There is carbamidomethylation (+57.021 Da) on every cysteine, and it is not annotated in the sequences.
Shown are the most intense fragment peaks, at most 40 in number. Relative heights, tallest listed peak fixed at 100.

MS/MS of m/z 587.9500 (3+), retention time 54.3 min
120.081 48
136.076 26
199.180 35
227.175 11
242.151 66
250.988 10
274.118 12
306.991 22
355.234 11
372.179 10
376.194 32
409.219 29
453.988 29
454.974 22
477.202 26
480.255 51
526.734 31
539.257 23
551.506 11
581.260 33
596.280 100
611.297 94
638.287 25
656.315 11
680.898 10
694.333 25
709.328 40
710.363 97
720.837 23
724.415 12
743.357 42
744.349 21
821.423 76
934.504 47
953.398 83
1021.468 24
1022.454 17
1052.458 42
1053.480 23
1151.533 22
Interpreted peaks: [(409.22, "y3"), (480.26, "y4"), (611.30, "y5"), (710.36, "y6"), (581.26, "b5"), (638.29, "b6"), (709.33, "b7"), (953.40, "b9"), (477.20, "b9(2+)"), (1052.46, "b10"), (526.73, "b10(2+)"), (1151.53, "b11"), (120.08, "immonium F")]
Possible identities: {"HSIDQGAEDVVMAFSR": 0.90}
Modifications: none
Molecular formula: C74H116N22O26S
Monoisotopic mass: 1760.8152 Da

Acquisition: Biological source: Homo sapiens. For these spectra the fragmentation method was HCD.